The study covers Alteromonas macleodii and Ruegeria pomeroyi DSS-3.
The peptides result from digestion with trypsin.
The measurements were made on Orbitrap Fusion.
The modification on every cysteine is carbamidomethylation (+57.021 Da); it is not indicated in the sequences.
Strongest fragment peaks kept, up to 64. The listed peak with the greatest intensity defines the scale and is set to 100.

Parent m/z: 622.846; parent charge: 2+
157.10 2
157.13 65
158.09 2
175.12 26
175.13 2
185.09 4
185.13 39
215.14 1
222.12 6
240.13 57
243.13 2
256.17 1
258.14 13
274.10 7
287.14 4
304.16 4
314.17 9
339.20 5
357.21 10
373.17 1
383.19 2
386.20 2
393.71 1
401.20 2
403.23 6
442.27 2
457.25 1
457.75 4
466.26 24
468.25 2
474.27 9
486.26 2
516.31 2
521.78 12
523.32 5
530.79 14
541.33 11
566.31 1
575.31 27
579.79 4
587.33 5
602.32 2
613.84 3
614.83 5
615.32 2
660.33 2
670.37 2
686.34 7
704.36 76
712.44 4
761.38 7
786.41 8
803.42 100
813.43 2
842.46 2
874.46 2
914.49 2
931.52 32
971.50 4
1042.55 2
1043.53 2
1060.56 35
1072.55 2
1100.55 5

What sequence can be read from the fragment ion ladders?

The neutral mass is 1243.677 Da for the 2+ precursor at m/z 622.846.

y-ion ladder, read starting at the C-terminus, from H2O plus a proton (19.018):
y1 175.12: +156.10 = R
y2 304.16: +129.04 = E
y3 403.23: +99.07 = V
y4 474.27: +71.04 = A
y5 575.31: +101.04 = T
y6 704.36: +129.05 = E
y7 803.42: +99.06 = V
y8 931.52: +128.10 = K
y9 1060.56: +129.04 = E
What remains between the final y ion and the whole peptide (MH+)? 184.12 = possibly A + L/I

b series | from N-terminus | start H+ (1.007):
b2 185.13: +184.12 = possibly A + L/I
b3 314.17: +129.04 = E
b4 442.27: +128.10 = K
b5 541.33: +99.06 = V
b6 670.37: +129.04 = E
b8 842.46: +172.09 = possibly A + T
From the last b ion up to MH+ less water: 384.21 = an unresolved gap

What the steps support is (184.12 Da)EKVETAVER; they leave the rest open.

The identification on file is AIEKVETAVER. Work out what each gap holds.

184.12: AI, 184.121 by calculation
Its calculated mass is 1243.677 Da, and the precursor gives 1243.677.

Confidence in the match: secure, 99%
Fragment ions: [(157.13, "a2"), (158.09, "y1-NH3"), (175.12, "y1"), (185.13, "b2"), (215.14, "int. IE-CO"), (240.13, "int. EK-H2O"), (243.13, "int. IE"), (258.14, "int. EK"), (287.14, "y2-NH3"), (304.16, "y2"), (314.17, "b3"), (339.20, "int. EKV-H2O"), (357.21, "int. EKV"), (386.20, "y3-NH3"), (393.71, "y7-NH3 2+"), (401.20, "int. VETA"), (403.23, "y3"), (442.27, "b4"), (457.75, "y8-NH3 2+"), (466.26, "y8 2+"), (474.27, "y4"), (521.78, "y9-H2O 2+"), (523.32, "b5-H2O"), (530.79, "y9 2+"), (541.33, "b5"), (575.31, "y5"), (587.33, "y10 2+"), (613.84, "precursor-H2O 2+"), (670.37, "b6"), (686.34, "y6-H2O"), (704.36, "y6"), (803.42, "y7"), (842.46, "b8"), (914.49, "y8-NH3"), (931.52, "y8"), (1042.55, "y9-H2O"), (1043.53, "y9-NH3"), (1060.56, "y9")]
Looks chimeric with: TGDVITEAGQQK (2+), giving b3 274.10, b4 373.17, b5 486.26, y6 660.33, y7 761.38, y8 874.46